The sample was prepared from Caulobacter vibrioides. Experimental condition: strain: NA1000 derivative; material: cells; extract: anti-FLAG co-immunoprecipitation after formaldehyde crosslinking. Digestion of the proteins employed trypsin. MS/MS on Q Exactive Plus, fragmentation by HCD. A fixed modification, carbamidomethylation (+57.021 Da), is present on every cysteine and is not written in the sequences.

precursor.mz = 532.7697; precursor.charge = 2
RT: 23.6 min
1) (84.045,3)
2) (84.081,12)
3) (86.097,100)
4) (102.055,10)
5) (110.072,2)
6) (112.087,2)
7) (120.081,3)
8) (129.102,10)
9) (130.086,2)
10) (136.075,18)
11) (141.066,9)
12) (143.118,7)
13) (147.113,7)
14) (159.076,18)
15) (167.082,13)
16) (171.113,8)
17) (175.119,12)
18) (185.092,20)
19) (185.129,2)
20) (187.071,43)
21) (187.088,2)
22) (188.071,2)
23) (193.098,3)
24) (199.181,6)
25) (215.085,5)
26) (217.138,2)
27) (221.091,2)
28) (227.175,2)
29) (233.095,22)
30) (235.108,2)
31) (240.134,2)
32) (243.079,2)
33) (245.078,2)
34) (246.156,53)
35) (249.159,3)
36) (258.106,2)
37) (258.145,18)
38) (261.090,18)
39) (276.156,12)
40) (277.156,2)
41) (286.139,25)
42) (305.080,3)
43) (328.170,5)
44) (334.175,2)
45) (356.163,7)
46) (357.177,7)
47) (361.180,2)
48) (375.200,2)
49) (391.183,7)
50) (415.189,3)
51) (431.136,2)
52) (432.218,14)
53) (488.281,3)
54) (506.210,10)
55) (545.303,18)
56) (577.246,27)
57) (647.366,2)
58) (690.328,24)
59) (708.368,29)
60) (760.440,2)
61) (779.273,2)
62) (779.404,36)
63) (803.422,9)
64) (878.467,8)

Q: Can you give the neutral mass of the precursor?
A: M = (m/z − 1.00728) × 2 = 1063.525 Da.

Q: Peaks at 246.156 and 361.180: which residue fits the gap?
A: It works out to 115.024, which fits aspartate (D) (residue mass 115.027).

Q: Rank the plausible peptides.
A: GEVAYIADAR [highly likely, 90%]

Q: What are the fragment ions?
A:
mz,ion
84.05,imm(E-H2O)
86.10,imm(L/I)
102.06,imm(E)
112.09,imm(R-NH3)
136.08,imm(Y)
143.12,int VA-CO
159.08,a(2)
171.11,int VA
175.12,y(1)
185.13,int IA
187.07,b(2)
235.11,int AY
246.16,y(2)
249.16,int YI-CO
258.11,int ADA
258.15,a(3)
277.16,int YI
286.14,b(3)
334.18,int VAY
357.18,b(4)
361.18,y(3)
415.19,y(4)-NH3
432.22,y(4)
545.30,y(5)
708.37,y(6)
779.40,y(7)
878.47,y(8)
Probably co-isolated: EMILADDEK (2+, m/z 532.25): y(1) 147.11, b(2) 261.09, y(2) 276.16, y(3) 391.18, y(4) 506.21, y(5) 577.25, y(6) 690.33